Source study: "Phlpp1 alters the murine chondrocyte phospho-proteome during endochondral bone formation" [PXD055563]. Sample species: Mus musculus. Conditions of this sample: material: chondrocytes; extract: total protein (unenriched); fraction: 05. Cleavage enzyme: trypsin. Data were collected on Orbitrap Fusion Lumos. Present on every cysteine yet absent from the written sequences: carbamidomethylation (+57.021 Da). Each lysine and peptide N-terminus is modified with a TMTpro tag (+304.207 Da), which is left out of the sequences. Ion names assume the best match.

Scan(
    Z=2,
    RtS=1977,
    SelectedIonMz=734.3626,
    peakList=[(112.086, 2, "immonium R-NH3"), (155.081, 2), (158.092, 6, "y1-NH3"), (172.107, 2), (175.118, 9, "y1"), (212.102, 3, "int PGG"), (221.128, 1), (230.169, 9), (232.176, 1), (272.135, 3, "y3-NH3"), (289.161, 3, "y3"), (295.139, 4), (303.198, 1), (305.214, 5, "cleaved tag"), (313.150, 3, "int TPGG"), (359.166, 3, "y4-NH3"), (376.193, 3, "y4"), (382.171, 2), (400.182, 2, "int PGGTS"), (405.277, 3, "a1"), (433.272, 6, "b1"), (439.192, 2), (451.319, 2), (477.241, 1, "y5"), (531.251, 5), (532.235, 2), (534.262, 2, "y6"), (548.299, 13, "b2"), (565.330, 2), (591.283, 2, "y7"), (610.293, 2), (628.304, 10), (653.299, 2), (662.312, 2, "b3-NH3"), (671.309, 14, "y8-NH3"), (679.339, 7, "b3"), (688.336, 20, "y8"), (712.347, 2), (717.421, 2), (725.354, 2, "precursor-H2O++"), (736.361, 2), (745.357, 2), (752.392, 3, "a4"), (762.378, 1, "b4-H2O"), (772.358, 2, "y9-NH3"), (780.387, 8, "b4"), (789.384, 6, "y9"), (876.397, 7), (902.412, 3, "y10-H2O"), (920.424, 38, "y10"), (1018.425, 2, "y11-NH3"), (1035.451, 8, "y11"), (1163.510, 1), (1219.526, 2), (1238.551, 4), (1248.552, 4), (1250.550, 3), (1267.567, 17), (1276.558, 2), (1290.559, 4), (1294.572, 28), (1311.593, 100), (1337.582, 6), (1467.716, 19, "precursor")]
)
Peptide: QDMTPGGTSGGR [high]
Theoretical neutral mass: 1466.7108 Da | Backbone bonds with an ion: 10 of 11 | Precursor neutral mass: 1466.711 Da